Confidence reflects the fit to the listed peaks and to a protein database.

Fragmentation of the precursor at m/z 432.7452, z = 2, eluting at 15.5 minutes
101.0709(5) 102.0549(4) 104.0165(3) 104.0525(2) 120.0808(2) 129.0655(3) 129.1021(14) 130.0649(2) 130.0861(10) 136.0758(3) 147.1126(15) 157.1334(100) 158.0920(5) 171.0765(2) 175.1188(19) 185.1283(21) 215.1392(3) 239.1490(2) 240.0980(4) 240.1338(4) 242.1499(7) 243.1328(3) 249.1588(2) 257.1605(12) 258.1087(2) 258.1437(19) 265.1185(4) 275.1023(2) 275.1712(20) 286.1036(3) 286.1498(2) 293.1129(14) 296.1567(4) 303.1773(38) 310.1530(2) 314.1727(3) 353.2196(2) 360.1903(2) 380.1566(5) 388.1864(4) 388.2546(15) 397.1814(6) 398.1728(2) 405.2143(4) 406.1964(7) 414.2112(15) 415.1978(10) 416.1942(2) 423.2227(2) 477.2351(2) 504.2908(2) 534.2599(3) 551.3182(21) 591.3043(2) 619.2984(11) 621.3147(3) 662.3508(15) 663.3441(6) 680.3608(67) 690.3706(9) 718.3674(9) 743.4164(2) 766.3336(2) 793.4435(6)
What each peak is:
  147.11 y1
  275.17 y2
  388.25 y3
  551.32 y4
  680.36 y5
  793.44 y6
  185.13 b2
  314.17 b3
  477.24 b4
  129.10 y1-H2O
  130.09 y1-NH3
  257.16 y2-H2O
  258.14 y2-NH3
  662.35 y5-H2O
  296.16 b3-H2O
  157.13 a2
  215.14 internal-IE-CO
  242.15 internal-IQ
  243.13 internal-IE
  265.12 internal-EY-CO
  275.10 internal-EY-H2O
  293.11 internal-EY
  388.19 internal-IEY-H2O
  405.21 internal-YIQ
  406.20 internal-IEY
  101.07 imm(Q)
  102.05 imm(E)
  136.08 imm(Y)
Top candidate: AIEYIQK [near certain]
Calculated monoisotopic mass: 863.4753 Da
Mass error: +0.7 ppm
Bonds covered: 6 of 6
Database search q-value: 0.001
Protein: Sulfatase (Amuc_0121, B2ULS2)
Residues: 254-260
Organism: Akkermansia muciniphila
Precursor neutral mass: 863.476 Da

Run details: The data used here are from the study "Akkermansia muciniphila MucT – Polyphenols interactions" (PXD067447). The biological material was derived from Akkermansia muciniphila ATCC BAA-835. Conditions of this sample: strain: MucT (ATCC BAA-835); material: cells; medium: basal medium; treatment: vehicle control; time: 12 h. Protease: trypsin. Instrument: Orbitrap Exploris 480; fragmentation: HCD.